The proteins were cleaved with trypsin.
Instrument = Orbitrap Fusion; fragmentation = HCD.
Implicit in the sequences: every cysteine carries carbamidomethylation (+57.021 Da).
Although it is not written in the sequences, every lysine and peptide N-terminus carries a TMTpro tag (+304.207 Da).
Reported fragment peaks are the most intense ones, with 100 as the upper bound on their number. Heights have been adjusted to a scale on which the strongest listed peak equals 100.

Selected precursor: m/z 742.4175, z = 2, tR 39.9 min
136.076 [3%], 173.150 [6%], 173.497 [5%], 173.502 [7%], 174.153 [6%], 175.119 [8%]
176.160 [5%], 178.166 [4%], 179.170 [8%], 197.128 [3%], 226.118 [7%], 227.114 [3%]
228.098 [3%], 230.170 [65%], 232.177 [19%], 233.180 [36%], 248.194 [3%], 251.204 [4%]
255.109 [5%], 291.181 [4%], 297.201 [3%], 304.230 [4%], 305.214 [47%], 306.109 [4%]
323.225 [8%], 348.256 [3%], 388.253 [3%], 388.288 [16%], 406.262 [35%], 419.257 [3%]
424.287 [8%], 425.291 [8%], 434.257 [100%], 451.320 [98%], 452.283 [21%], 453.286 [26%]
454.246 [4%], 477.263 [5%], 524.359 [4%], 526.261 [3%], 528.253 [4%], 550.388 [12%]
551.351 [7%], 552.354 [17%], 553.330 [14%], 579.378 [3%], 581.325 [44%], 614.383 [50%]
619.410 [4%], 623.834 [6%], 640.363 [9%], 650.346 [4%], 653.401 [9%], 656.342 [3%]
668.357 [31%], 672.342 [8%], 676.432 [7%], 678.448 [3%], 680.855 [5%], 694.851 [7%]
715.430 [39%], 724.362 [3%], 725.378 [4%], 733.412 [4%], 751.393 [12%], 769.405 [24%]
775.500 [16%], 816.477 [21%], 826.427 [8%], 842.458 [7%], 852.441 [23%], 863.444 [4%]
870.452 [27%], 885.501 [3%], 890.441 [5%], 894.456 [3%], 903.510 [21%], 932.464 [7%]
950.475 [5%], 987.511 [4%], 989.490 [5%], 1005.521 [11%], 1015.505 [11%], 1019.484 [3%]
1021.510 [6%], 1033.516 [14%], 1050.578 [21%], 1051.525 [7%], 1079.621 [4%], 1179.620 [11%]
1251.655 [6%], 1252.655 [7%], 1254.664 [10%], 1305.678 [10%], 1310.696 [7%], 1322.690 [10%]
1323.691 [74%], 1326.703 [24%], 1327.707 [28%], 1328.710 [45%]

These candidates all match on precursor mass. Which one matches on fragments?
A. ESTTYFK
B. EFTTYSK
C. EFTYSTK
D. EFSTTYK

The answer is D.

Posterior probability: 0.98
Fragment assignments: y1 at 451.32, y2 at 614.38, y3 at 715.43, y4 at 816.48, y5 at 903.51, y6 at 1050.58, b1 at 434.26, b2 at 581.33, b3 at 668.36, b4 at 769.41, b5 at 870.45, b6 at 1033.52, y5-H2O at 885.50, b3-H2O at 650.35, b4-H2O at 751.39, b5-H2O at 852.44, b6-H2O at 1015.51, a1 at 406.26, a2 at 553.33, a3 at 640.36, a5 at 842.46, a6 at 1005.52, p-H2O++ at 733.41, Imm-Y at 136.08, tag ion at 305.21